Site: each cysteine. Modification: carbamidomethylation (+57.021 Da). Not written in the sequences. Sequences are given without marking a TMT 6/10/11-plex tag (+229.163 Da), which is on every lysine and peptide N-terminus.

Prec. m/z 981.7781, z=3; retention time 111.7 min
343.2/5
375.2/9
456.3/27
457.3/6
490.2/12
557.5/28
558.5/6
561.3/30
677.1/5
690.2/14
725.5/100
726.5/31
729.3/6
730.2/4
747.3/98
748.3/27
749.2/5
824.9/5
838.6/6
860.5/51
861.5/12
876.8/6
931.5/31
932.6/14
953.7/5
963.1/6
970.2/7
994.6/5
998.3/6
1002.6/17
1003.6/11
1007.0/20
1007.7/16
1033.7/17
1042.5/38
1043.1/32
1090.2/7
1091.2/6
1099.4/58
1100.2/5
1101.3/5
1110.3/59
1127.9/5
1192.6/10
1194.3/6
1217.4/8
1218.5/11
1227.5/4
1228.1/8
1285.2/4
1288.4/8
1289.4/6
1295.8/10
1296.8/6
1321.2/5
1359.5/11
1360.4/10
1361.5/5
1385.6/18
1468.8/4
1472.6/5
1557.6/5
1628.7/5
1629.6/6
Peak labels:
mz,ion
375.2,y3+ +AER
490.2,y4+ +D
561.3,y5+ +A
690.2,y6+ +E
747.3,y7+ +G
860.5,y8+ +L
931.5,y9+ +A
1002.6,y10+ +A
824.9,y16++
1110.3,y22++
1194.3,y24++ +PA
343.2,b1+ +I
456.3,b2+ +I
557.5,b3+ +T
725.5,b5+ +PA
994.6,b8+ +PGD
1295.8,b11+ +DGE
1007.0,b18++
1042.5,b19++ +A
1099.4,b20++ +L
1285.2,b24++
1385.6,b26++ +AE
729.3,y7-H2O+
1090.2,b20-H2O++
1218.5,b23-H2O++
457.3,b2+ isotope
558.5,b3+ isotope
726.5,b5+ isotope
748.3,y7+ isotope
861.5,y8+ isotope
932.6,y9+ isotope
1003.6,y10+ isotope
1296.8,b11+ isotope
Proposed peptides:
1) IITPAPGDDGEGDDDDEAALGEADAER: 99%
Calculated mass: 2942.3104 Da
Mass error: +0.7 ppm
Explained intensity: 77%
Source protein: E3 ubiquitin-protein ligase (PAPYR_5673, A0ABQ8UGX6)
Residues the ladder does not order: P4-A5, P6-D8, D9-E11, G12-E17, A25-E26

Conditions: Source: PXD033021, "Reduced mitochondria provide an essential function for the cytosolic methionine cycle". The analysed material came from Paratrimastix pyriformis. Conditions of this sample: material: cells; tmt channels: differential centrifugation subcellular fractions (LOPIT). Protease for the digest: trypsin. Precursors were fragmented using CID; instrument: Orbitrap Fusion. Fragment m/z values are accurate only to about 0.5.